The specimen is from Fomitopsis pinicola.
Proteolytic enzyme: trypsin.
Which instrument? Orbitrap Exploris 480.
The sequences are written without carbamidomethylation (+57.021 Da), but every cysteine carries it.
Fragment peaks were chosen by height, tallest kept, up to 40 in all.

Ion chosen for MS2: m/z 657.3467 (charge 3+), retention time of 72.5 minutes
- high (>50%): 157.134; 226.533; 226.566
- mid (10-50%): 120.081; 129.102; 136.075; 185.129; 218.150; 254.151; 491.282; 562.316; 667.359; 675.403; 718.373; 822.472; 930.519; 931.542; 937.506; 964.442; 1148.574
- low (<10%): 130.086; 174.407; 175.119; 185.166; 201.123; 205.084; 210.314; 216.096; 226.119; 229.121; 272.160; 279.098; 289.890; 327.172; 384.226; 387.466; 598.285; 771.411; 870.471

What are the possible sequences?
- AINTNKEVYDFLATATAK (near certain, 99%)

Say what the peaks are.
120.081 [imm F], 129.102 [y1-H2O], 130.086 [y1-NH3], 136.075 [imm Y], 157.134 [a2], 185.129 [b2], 201.123 [y2-NH3], 216.096 [NT internal], 218.150 [y2], 229.121 [EV internal], 279.098 [YD internal], 491.282 [y5], 562.316 [y6], 675.403 [y7], 771.411 [b7], 822.472 [y8], 870.471 [b8], 937.506 [y9], 1148.574 [b10]

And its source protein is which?
Aconitate hydratase, mitochondrial (FOMPIDRAFT_1051810, S8FI30, Fomitopsis schrenkii), residues 125 to 142.

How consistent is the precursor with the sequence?
The expected m/z is 657.3458, making the error +1.3 ppm.

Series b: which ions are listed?
b2, b7, b8 and b10.

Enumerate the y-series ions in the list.
y2, y5, y6, y7, y8 and y9.